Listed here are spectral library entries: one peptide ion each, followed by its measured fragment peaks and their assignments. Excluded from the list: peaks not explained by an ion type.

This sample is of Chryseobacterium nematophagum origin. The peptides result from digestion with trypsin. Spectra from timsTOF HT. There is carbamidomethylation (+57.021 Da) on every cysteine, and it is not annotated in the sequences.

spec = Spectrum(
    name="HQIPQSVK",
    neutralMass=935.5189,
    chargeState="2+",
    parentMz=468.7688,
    Mz=[249.099,266.124,295.143,313.150,333.214,361.198,379.208,412.219,476.262,540.315,558.326,604.320,663.353,671.410,673.343,691.351,762.429,772.411,781.456,782.441,790.422,799.466],
    ab=[0.05,0.16,0.04,0.09,0.11,0.26,0.57,0.05,0.05,0.08,1.00,0.24,0.05,0.39,0.41,0.26,0.07,0.05,0.05,0.11,0.10,0.39],
    assignment=["b2-NH3","b2","int. PQS-H2O","int. PQS","y3","b3-H2O","b3","int. PQSV","b4","y5-H2O","y5","b5","a6","y6","b6-H2O","b6","a7","b7-H2O","y7-H2O","y7-NH3","b7","y7"]
)
Match confidence: 99%

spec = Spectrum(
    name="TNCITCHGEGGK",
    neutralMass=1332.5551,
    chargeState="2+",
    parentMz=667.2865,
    Mz=[376.129,447.221,550.738,559.740,584.281,658.273,744.314,845.358,958.432,1073.420,1118.472,1333.564],
    ab=[0.03,0.02,0.02,0.07,0.03,0.10,0.04,0.12,0.11,0.02,0.04,1.00],
    assignment=["b3","y5","y10-H2O^2+","y10^2+","y6","parent-H2O^2+","y7","y8","y9","b9","y10","parent"]
)
Match confidence: 99%

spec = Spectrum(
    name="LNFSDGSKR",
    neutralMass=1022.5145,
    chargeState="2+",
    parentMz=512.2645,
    Mz=[375.208,447.212,447.263,545.263,562.295,649.328,778.383,779.365,796.396,893.406,910.437],
    ab=[0.02,0.05,0.15,0.03,0.28,0.73,0.04,0.04,1.00,0.10,0.40],
    assignment=["b3","y8-NH3^2+","y4","y5-NH3","y5","y6","y7-H2O","y7-NH3","y7","y8-NH3","y8"]
)
Match confidence: 99%